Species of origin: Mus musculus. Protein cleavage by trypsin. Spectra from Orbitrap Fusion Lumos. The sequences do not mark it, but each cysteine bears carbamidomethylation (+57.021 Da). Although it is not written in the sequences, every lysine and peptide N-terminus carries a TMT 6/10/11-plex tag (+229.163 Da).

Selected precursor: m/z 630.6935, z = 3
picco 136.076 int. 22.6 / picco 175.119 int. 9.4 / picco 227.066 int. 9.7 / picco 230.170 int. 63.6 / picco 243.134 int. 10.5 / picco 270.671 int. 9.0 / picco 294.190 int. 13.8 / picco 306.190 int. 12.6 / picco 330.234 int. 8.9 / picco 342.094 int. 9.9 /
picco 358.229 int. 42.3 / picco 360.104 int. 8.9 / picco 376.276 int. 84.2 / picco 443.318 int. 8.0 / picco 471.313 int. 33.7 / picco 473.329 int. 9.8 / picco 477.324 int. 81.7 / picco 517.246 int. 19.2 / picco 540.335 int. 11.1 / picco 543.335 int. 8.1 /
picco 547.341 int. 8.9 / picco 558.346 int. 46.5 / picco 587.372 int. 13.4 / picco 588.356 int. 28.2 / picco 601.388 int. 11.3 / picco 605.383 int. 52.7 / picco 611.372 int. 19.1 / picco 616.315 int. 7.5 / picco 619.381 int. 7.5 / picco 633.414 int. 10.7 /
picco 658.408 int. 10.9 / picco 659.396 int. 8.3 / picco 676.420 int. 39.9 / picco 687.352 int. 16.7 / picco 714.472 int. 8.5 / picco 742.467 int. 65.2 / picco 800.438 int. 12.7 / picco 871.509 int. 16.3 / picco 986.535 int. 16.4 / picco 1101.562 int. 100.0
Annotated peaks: cleaved tag = 230.170, internal LE = 243.134, y3-H2O^2+ = 294.190, a1 = 330.234, internal EDD-H2O = 342.094, b1 = 358.229, internal EDD = 360.104, y1 = 376.276, a2 = 443.318, b2 = 471.313, y2 = 477.324, b3-H2O = 540.335, b3 = 558.346, y3-H2O = 587.372, y3-NH3 = 588.356, y3 = 605.383, b4-H2O = 611.372, y4-H2O = 658.408, y4-NH3 = 659.396, y4 = 676.420, a5 = 714.472, b5 = 742.467, b6 = 871.509, b7 = 986.535, b8 = 1101.562
Best candidate: QISALEDDLAQTK
How sure: firm
Monoisotopic mass: 1889.0512 Da
Error: +4.0 ppm
Explained intensity: 82%
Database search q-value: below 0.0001
Source protein: Nuclear distribution protein nudE homolog 1 (Nde1, Q9CZA6)
Protein positions: 92-104
Precursor neutral mass: 1889.059 Da